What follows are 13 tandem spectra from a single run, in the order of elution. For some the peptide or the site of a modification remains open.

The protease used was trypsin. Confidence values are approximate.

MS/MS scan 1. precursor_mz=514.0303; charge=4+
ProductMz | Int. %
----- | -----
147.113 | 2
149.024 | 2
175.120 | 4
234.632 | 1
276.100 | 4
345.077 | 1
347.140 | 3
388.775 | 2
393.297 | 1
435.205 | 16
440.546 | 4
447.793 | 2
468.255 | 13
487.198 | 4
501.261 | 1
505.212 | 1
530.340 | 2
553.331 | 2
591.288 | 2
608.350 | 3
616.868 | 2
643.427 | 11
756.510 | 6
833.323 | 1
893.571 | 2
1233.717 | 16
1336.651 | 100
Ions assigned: 1233.717: y10-17; 643.427: y5; 756.510: y6; 175.120: y1; 276.100: b2; 487.198: b5-18; 347.140: b3; 553.331: y9-17^2+; 893.571: y7; 530.340: y4; 616.868: y10-18^2+; 505.212: b5
Candidate sequences:
  M(ox)QAASGQLQQTHLLKQVR, probability 90%

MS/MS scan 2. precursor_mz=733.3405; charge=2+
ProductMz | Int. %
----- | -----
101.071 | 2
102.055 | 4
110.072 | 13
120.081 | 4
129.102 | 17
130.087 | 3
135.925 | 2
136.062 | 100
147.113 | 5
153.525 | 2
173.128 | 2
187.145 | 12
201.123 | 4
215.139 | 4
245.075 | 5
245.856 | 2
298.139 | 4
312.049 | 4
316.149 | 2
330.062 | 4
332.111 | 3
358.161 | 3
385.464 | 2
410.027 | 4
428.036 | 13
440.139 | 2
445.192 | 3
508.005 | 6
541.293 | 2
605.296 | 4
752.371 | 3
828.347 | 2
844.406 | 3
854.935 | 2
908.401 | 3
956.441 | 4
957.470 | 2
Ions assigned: 129.102: y1-18; 147.113: y1; 102.055: E immonium; 605.296: y5; 298.139: b3-18; 201.123: b2; 445.192: b4; 844.406: y8-64; 908.401: y8; 130.087: y1-17; 541.293: y5-64; 316.149: b3; 173.128: a2
Candidate sequences:
  LSDEITDSPM(ox)VDK, probability 90%

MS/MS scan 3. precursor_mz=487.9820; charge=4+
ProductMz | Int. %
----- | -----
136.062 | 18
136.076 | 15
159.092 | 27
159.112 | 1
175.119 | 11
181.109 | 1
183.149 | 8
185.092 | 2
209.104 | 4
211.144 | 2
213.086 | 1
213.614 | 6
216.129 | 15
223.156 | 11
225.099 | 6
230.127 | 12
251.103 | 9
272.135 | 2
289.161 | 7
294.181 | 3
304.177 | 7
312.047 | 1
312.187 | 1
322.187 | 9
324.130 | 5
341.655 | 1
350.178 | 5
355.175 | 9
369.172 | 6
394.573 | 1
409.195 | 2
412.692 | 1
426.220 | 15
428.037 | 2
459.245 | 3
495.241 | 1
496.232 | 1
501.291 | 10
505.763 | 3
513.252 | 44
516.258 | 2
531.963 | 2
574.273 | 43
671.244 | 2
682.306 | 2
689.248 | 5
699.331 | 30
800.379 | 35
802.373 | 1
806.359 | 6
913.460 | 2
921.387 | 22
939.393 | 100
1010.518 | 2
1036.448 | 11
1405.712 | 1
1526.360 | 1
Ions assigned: 939.393: b8; 513.252: y4; 574.273: b5; 800.379: y6; 699.331: y5; 159.092: W immonium; 921.387: b8-18; 426.220: y3; 136.076: Y immonium; 230.127: b4^2+; 175.119: y1; 1036.448: b9; 223.156: a2; 322.187: b3; 251.103: internal YS; 183.149: internal PL-28; 304.177: b3-18; 289.161: y2; 225.099: internal SH; 806.359: b7-18; 213.614: y3^2+; 369.172: b6^2+; 324.130: internal AHD; 209.104: internal AH; 459.245: b4; 505.763: y8^2+; 211.144: internal PL; 1010.518: y8; 409.195: y3-17; 272.135: y2-17; 682.306: y5-17; 185.092: internal DP-28; 913.460: y7; 412.692: b7^2+; 341.655: y5-17^2+; 495.241: y4-18; 213.086: internal DP; 181.109: internal AH-28
Candidate sequences:
  HIAHDYSDPLTWSHNR, probability 99%

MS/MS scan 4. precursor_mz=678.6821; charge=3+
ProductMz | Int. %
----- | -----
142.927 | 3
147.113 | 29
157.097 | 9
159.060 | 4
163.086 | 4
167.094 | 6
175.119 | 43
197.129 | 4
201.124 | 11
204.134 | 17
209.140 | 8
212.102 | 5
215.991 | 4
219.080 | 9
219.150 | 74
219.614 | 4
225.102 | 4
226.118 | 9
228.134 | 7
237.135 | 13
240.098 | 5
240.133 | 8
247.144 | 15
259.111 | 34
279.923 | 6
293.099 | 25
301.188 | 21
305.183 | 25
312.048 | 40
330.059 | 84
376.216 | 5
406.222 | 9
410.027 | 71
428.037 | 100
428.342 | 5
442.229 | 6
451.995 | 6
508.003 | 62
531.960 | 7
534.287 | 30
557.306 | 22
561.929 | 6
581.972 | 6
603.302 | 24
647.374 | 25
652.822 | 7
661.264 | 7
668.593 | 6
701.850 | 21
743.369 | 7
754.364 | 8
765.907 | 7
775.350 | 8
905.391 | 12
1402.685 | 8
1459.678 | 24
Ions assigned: 219.150: a2; 534.287: y6; 147.113: y1; 305.183: y3; 647.374: y7; 701.850: y14^2+; 204.134: y2; 247.144: b2; 226.118: internal PGA; 1402.685: y14; 765.907: y15^2+; 376.216: y4
Candidate sequences:
  FVQEKPGAEC(cam)QLLGTATGK, probability 99%

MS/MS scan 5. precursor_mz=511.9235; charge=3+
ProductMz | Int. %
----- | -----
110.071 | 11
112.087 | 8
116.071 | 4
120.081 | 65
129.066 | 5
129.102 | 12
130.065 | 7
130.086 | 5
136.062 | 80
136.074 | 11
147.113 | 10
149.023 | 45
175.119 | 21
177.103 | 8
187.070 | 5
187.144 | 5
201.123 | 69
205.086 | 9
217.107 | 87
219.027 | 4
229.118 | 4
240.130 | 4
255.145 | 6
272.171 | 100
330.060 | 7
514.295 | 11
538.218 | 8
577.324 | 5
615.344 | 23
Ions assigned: 272.171: y2; 201.123: a2; 120.081: F immonium; 615.344: y5; 175.119: y1; 514.295: y4; 112.087: R-17 immonium; 255.145: y2-17; 187.070: internal EG; 229.118: b2
Candidate sequences:
  DLQEGFTQTLEPR, probability 90%

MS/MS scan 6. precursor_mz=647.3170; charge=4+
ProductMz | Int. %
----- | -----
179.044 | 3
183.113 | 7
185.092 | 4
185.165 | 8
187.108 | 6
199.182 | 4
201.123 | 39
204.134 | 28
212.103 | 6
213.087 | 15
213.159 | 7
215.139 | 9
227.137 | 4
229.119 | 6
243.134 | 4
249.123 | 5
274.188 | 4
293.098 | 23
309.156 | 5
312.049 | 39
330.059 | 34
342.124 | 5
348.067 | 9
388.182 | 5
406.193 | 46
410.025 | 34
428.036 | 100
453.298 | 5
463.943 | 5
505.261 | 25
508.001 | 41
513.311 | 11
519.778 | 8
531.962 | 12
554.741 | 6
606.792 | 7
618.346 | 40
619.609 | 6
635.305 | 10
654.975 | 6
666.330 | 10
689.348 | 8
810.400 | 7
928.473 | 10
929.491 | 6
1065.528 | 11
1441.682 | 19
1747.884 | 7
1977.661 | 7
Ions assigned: 406.193: y4; 618.346: y6; 204.134: y2; 505.261: y5; 1441.682: b11; 1065.528: b8; 928.473: b7; 606.792: b9^2+; 187.108: y2-17; 388.182: y4-18
Candidate sequences:
  RPNLFNWHM(ox)TQPDESVLVSDGK, probability 90%

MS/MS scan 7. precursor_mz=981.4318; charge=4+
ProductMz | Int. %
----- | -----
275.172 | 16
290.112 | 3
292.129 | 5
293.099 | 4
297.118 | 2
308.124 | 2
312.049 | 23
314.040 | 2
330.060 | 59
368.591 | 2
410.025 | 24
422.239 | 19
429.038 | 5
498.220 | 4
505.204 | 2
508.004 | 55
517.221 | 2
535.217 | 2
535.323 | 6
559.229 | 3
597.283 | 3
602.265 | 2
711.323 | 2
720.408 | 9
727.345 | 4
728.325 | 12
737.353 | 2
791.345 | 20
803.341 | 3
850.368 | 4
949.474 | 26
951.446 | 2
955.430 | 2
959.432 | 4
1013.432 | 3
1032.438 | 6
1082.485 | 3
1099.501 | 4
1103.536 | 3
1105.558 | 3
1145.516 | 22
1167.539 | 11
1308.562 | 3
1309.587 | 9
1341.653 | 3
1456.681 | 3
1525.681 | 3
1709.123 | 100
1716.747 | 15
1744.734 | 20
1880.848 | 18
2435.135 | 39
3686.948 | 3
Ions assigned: 949.474: y10; 1145.516: b9; 1744.734: b14; 791.345: b13^2+; 422.239: y4; 275.172: y3; 1716.747: a14; 1167.539: y12; 720.408: y7; 1032.438: b8; 535.323: y5; 1082.485: b17^2+; 1308.562: b10; 290.112: internal GYS-18; 308.124: internal GYS
Candidate sequences:
  TGYSYWHHIYTDGYYQQGYSLGDAM(ox)GGDGQLFAGK, probability 90%

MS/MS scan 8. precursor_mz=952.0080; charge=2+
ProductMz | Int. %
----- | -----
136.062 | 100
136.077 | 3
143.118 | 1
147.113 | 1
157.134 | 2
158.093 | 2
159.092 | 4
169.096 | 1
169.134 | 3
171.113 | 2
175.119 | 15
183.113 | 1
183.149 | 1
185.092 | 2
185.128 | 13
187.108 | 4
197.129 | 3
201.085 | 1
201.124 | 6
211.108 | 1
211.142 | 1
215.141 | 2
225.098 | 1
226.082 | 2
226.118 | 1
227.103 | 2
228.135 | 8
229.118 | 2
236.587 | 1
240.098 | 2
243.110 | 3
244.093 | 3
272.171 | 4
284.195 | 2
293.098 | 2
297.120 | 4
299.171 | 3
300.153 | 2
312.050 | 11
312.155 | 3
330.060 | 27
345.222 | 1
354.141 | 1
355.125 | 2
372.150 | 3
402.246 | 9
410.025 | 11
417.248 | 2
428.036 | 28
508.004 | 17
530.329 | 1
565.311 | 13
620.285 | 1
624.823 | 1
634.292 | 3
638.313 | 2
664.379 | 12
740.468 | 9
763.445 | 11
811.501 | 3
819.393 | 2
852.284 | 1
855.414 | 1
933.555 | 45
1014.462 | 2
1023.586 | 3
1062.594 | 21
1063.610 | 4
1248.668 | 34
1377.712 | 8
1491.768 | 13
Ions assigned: 933.555: y9; 1248.668: y11; 1062.594: y10; 175.119: y1; 185.128: b2; 1491.768: y13; 565.311: y5; 664.379: y6; 763.445: y7; 402.246: y4; 228.135: internal VQ; 1377.712: y12; 159.092: W immonium; 372.150: internal QNE; 299.171: internal AVQ; 243.110: internal QN; 244.093: internal NE; 136.077: Y immonium; 226.082: internal NE-18; 157.134: a2; 284.195: b3; 300.153: internal EGL; 158.093: y1-17; 638.313: b6-17; 171.113: internal AV; 143.118: internal AV-28; 354.141: internal QNE-18; 345.222: y3
Candidate sequences:
  LAVQNEWEGLVVYGAVR, probability 99%

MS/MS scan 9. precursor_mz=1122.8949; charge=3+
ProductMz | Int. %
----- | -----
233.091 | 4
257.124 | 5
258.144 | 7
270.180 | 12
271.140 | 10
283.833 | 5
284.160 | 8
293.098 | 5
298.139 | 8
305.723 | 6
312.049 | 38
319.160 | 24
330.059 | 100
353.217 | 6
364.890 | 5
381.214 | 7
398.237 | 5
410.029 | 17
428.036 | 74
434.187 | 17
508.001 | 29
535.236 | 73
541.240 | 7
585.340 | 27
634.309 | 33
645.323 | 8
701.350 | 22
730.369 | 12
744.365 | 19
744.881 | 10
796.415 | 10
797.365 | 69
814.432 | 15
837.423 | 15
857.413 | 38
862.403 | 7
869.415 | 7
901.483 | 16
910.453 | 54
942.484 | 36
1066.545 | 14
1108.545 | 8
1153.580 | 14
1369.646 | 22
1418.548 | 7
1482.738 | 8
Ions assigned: 535.236: y5; 797.365: y7; 910.453: y8; 942.484: b9; 634.309: y6; 319.160: y3; 701.350: b7; 1369.646: y13; 434.187: y4; 814.432: b8; 1066.545: y10; 1153.580: y11; 270.180: b3; 796.415: b8-18; 1482.738: y14; 284.160: internal SPV; 1108.545: b11-18; 381.214: b4-17; 398.237: b4
Candidate sequences:
  LGVQSTDIQPSPVSGMSTVLTDSGVLYVTDDGK, probability 90%

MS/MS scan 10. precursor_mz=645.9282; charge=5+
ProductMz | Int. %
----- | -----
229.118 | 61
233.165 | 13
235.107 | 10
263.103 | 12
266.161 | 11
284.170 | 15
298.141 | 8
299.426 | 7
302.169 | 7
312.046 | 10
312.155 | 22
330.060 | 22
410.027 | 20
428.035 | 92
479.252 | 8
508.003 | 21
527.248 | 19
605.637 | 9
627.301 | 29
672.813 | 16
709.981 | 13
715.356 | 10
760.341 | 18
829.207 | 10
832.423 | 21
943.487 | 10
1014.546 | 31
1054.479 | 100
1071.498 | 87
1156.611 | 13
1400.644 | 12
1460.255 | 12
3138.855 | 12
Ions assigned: 1054.479: b11-17; 1071.498: b11; 229.118: internal DL; 1014.546: y9; 312.155: internal PVD; 527.248: b5-18; 760.341: b8; 672.813: b13^2+; 284.170: y2; 1156.611: y11; 266.161: y2-18; 943.487: y8
Candidate sequences:
  QAHAHGASPVDLC(cam)VIGIVDEAAADGQVLFHK, probability 60%

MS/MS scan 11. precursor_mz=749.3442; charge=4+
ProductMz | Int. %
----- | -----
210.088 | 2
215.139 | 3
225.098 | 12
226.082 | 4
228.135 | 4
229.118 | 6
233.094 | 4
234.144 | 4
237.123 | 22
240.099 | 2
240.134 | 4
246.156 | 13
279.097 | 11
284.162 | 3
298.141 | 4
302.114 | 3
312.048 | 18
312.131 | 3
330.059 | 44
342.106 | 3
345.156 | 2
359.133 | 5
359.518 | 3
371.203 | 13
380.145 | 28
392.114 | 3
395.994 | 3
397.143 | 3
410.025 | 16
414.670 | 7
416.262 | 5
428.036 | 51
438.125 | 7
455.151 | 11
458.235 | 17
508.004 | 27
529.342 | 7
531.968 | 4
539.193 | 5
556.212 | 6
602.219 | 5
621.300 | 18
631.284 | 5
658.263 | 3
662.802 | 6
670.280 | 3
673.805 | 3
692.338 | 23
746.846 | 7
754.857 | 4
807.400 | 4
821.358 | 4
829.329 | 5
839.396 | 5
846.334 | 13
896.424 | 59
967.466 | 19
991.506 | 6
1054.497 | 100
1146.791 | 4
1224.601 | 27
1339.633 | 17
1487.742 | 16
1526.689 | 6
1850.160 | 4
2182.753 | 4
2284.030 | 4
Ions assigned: 1054.497: y10; 896.424: y8; 380.145: internal TYD; 1224.601: y12; 692.338: y6; 967.466: y9; 621.300: y5; 1339.633: y13; 458.235: y4; 846.334: b9-18; 371.203: y3; 225.098: b2-18; 279.097: internal YD; 455.151: b5-17; 229.118: internal DI; 359.133: internal WDG; 839.396: y7; 602.219: b6-17; 234.144: y2; 226.082: b2-17; 658.263: b7-18; 397.143: b4-18; 312.131: internal SHS; 215.139: internal LT; 302.114: internal WD
Candidate sequences:
  QNGDGFGTSLTYDIWDGISAGFAYSHSK, probability 90%

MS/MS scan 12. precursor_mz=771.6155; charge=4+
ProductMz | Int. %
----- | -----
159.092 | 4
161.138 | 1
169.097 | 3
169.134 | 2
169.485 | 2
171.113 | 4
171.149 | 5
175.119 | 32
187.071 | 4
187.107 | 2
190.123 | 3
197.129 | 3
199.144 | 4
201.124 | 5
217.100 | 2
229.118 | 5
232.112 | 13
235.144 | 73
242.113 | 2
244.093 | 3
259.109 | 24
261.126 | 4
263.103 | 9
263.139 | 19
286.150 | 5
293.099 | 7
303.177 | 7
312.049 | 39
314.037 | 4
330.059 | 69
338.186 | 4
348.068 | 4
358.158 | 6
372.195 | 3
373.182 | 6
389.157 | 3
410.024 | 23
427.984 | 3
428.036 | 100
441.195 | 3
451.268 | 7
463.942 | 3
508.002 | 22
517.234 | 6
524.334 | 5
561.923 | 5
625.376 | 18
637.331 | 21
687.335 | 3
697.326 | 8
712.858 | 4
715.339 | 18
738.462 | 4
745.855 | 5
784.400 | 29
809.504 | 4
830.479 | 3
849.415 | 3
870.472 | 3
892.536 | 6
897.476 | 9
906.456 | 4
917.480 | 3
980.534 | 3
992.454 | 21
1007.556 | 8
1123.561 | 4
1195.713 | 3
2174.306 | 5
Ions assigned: 175.119: y1; 992.454: b9; 715.339: b7; 625.376: y5; 697.326: b7-18; 892.536: y8-64; 517.234: b5; 373.182: b3; 524.334: y4; 738.462: y6; 159.092: W immonium; 809.504: y7
Candidate sequences:
  RTDGSPTYNFC(cam)VVVDDWDM(ox)AITHVIR, probability 90%

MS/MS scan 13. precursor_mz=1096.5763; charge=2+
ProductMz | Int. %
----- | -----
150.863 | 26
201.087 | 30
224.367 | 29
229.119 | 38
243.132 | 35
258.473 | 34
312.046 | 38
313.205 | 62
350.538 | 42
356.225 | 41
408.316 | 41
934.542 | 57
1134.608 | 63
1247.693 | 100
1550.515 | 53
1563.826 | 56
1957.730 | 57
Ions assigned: 1247.693: y11; 1134.608: y10; 934.542: y8; 1563.826: y14; 229.119: b2
Candidate sequences:
  LDLDTASTQLAEGVYEVVLR, probability 90%